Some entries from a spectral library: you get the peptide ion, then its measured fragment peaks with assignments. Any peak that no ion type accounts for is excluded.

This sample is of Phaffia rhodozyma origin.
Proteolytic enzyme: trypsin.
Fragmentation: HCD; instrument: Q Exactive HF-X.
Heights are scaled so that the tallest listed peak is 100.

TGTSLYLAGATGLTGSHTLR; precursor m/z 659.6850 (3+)
136.076(34)(imm. Y) 159.076(33)(b2) 175.119(17)(y1) 215.139(20)(internal LT) 230.113(19)(internal GAT) 249.160(38)(internal LY-CO) 260.124(20)(b3) 277.154(33)(internal LY)
301.150(14)(internal AGAT) 329.145(22)(b4-H2O) 364.186(15)(internal SLY) 386.210(17)(y7^2) 442.230(26)(b5-H2O) 471.260(23)(y9^2) 521.785(33)(y10^2) 526.309(14)(y4)
576.810(16)(y12-H2O^2) 577.303(16)(y12-NH3^2) 585.814(36)(y12^2) 612.328(16)(y13-H2O^2) 613.339(16)(y5) 621.333(54)(y13^2) 670.362(63)(y6) 677.875(32)(y14^2)
759.406(31)(y15^2) 771.410(100)(y7) 884.497(19)(y8) 941.516(62)(y9) 1042.564(52)(y10) 1170.622(42)(y12) 1241.660(35)(y13)
Estimated confidence: confident, 99%

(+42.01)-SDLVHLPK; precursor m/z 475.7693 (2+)
110.071(47)(imm. H) 129.102(35)(y1-H2O) 130.050(21)(b1) 130.086(18)(y1-NH3) 147.113(37)(y1) 226.155(18)(y2-H2O) 227.066(36)(b2-H2O) 237.135(19)(internal VH)
244.165(100)(y2) 251.150(45)(internal HL) 330.164(18)(a3) 350.218(59)(internal LVH) 357.250(36)(y3) 358.160(36)(b3) 411.248(22)(y7^2) 465.246(21)(internal DLVH)
494.309(35)(y4) 593.377(43)(y5) 594.288(35)(b5) 706.461(16)(y6) 821.491(15)(y7)
Estimated confidence: confident, 99%

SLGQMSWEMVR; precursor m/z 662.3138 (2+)
158.092(2)(y1-NH3) 159.092(3)(imm. W) 173.128(100)(a2) 175.119(18)(y1) 186.087(23)(internal GQ) 201.123(41)(b2) 219.079(2)(internal MS) 240.134(2)(b3-H2O)
258.144(7)(b3) 274.187(5)(y2) 299.171(3)(internal LGQ) 317.127(2)(internal GQM) 358.209(2)(a4) 386.203(7)(b4) 403.161(2)(internal SWE) 405.227(13)(y3)
517.243(3)(b5) 524.738(5)(y8-H2O^2) 534.270(17)(y4) 720.349(25)(y5) 789.373(2)(y6-H2O) 807.381(60)(y6) 938.421(60)(y7) 1049.454(2)(y8-NH3)
1066.478(7)(y8) 1106.477(8)(y9-NH3) 1123.501(61)(y9)
Estimated confidence: confident, 99%

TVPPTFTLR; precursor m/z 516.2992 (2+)
120.081(6)(imm. F) 173.128(37)(a2) 175.119(15)(y1) 201.123(10)(b2) 367.713(31)(y6^2) 416.239(100)(y7^2) 536.321(5)(y4) 637.367(12)(y5)
734.419(39)(y6) 831.471(28)(y7)
Estimated confidence: confident, 99%